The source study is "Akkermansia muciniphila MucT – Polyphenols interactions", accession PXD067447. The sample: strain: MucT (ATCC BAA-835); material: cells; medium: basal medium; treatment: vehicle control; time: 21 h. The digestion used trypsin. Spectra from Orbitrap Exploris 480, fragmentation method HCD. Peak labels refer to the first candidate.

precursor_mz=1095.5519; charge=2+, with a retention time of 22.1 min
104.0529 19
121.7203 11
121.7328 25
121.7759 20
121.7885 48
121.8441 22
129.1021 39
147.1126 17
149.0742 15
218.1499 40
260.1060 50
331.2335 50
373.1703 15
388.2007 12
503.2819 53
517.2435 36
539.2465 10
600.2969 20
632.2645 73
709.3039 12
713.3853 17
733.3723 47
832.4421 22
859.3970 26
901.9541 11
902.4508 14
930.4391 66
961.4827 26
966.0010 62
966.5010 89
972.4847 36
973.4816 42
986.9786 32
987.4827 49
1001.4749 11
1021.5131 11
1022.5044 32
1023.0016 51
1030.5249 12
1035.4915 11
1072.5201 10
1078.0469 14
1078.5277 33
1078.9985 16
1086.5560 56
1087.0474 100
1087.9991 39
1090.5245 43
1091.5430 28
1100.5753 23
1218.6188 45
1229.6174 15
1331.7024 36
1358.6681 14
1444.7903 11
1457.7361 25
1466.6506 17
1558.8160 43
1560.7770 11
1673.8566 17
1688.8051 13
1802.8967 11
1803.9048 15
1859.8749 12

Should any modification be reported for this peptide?
No, none to report.

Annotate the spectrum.
147.11 y1 +K | 218.15 y2 +A | 331.23 y3 +I | 503.28 y5 +GD | 733.37 y7 +TE | 832.44 y8 +V | 961.48 y9 +E | 1090.52 y10 +E | 1218.62 y11 +K | 1331.70 y12 +L | 1444.79 y13 +L | 1673.86 y16 +DGG | 1802.90 y17 +E | 901.95 y17(2+) | 966.00 y18(2+) +K | 260.11 b2 +MQ | 388.20 b3 +K | 517.24 b4 +E | 632.26 b5 +D | 859.40 b8 +GGL | 972.48 b9 +L | 1100.58 b10 +K | 1229.62 b11 +E | 1358.67 b12 +E | 1457.74 b13 +V | 1859.87 b17 | 930.44 b17(2+) | 986.98 b18(2+) +I | 1022.50 b19(2+) +A | 129.10 y1-H2O | 1072.52 y10-H2O | 1021.51 y19-NH3(2+) | 373.17 int. KED | 104.05 immonium M | 902.45 y17(2+) M+1 | 966.50 y18(2+) M+1 | 973.48 b9 M+1 | 987.48 b18(2+) M+1 | 1023.00 b19(2+) M+1 | 1803.90 y17 M+1

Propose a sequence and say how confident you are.
MQKEDGGLLKEEVTEGDIAK
Chance of being right: 0.99
Close rivals: nothing close

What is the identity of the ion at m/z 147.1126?
The annotation at m/z 147.1126 is y1, which stands for the last residue (K), charge 1+.

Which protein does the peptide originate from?
Chaperone protein ClpB (clpB, B2UQD4), residues 522 to 541.

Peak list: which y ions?
y1, y2, y3, y5, y7, y8, y9, y10, y11, y12, y13, y16, y17 and y18.

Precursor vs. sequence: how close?
That is an error of +0.3 ppm, since the calculated m/z is 1095.5516.